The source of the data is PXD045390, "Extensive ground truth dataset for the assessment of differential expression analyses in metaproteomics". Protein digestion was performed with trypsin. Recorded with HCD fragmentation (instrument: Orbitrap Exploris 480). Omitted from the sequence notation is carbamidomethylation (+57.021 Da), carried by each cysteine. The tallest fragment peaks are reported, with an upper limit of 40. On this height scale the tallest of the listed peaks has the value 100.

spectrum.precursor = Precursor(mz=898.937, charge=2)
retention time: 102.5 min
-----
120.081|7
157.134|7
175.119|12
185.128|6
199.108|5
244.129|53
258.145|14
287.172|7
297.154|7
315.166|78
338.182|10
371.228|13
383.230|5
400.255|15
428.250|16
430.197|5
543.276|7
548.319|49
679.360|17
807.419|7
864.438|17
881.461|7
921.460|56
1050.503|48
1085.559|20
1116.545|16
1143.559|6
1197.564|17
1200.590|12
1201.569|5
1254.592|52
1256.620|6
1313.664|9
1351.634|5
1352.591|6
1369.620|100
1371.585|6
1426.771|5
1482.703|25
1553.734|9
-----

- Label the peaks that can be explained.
  120.08 = immonium F; 157.13 = int AI-28; 175.12 = y1; 185.13 = int AI; 244.13 = b3; 287.17 = a4; 297.15 = b4-18; 315.17 = b4; 338.18 = y2; 400.26 = a5; 428.25 = b5; 543.28 = b6; 548.32 = y4; 679.36 = y5; 807.42 = y6; 864.44 = y7; 921.46 = y8; 1050.50 = y9; 1197.56 = y10; 1254.59 = y11; 1352.59 = y12-17; 1369.62 = y12; 1482.70 = y13; 1553.73 = y14

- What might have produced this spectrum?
  SGVAIN[Deamidated]GFEGGQMPIYR, 0.99

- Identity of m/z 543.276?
  At m/z 543.276: b6, corresponding to the first 6 residues (SGVAIN), charge 1+.